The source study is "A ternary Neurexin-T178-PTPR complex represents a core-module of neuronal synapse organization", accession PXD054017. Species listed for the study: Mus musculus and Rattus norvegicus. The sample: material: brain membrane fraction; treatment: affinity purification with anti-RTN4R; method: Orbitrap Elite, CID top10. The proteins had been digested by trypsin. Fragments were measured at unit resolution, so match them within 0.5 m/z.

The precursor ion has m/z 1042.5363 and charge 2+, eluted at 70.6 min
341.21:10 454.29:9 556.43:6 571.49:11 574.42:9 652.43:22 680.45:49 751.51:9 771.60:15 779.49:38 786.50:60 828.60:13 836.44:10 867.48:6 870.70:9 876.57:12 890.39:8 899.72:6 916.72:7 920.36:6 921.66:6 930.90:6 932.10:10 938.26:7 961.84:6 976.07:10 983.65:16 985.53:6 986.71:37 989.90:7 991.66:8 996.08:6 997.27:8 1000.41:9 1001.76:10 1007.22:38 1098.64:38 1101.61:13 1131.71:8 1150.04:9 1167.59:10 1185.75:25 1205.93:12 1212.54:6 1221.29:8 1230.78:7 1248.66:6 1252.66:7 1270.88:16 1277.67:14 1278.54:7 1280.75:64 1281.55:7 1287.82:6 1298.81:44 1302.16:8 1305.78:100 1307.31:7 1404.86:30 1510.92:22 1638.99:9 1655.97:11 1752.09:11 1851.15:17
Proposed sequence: (fo)-SLSLGGHVGFDSLPDQLVSK [medium, 80%]
Precursor neutral mass: 2083.058 Da
Peak annotations: 556.43 y5-H2O | 574.42 y5 | 652.43 a7 | 680.45 b7 | 751.51 a8 | 771.60 y14(2+) | 779.49 b8 | 786.50 y7 | 828.60 y16(2+) | 836.44 b9 | 899.72 y8 | 983.65 b10 | 986.71 y9 | 1098.64 b11 | 1101.61 y10 | 1167.59 b12-H2O | 1185.75 b12 | 1230.78 y11-H2O | 1248.66 y11 | 1280.75 b13-H2O | 1281.55 b13-H2O M+1 | 1287.82 y12-H2O | 1298.81 b13 | 1305.78 y12 | 1404.86 y13 | 1510.92 b15 | 1638.99 b16 | 1655.97 y16 | 1752.09 b17 or y17-NH3 | 1851.15 b18